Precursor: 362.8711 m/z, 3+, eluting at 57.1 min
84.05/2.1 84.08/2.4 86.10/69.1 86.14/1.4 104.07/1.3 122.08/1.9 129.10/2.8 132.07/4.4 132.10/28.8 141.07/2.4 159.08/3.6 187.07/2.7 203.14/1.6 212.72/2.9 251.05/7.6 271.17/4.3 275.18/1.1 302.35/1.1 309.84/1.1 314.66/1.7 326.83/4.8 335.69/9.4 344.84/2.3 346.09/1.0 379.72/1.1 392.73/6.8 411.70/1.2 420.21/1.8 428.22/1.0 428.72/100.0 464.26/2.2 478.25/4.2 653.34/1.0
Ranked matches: {"GEERRLDVL": 0.98}
Chemical formula: C45H79N15O16
Monoisotopic mass: 1085.5829 Da
Precursor mass error: +7.9 ppm
Share of listed intensity explained: 76%
Bonds covered: 4 of 8
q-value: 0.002
Protein match: Peroxisome assembly protein 26 (PEX26, Q7Z412)
Position in protein: 188-196
Neutral mass: 1085.591 Da
Order taken from the database: G1-E2, E3-R5, L6-D7
Ion assignments:
132.10 y1
187.07 b2
314.66 b5^2
428.72 b7^2
478.25 b8^2
420.21 b7-17^2
159.08 a2
84.05 immonium E-18
86.10 immonium L/I

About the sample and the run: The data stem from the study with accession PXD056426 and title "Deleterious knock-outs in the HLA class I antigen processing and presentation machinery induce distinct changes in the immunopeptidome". Sample species: Homo sapiens. The study examines how knocking out single genes of the HLA class I antigen processing and presentation machinery (B2M, TAP1, TAP2, TAPBP, IRF2, PDIA3, ERAP1, GANAB, SPPL3, CANX, CALR) in isogenic HAP1 cells changes the presented immunopeptidome compared with wild type cells. Three biological replicates per clone were immunoprecipitated for HLA-I peptides and measured by DDA and DIA, alongside shotgun proteomics. Conditions of this sample: strain: HAP1; material: cultured cells; extract: HLA class I immunopeptides (W6/32 immunoprecipitation). Digestion enzyme: none used. Peptides were fragmented with HCD and the spectra were recorded on Q Exactive HF.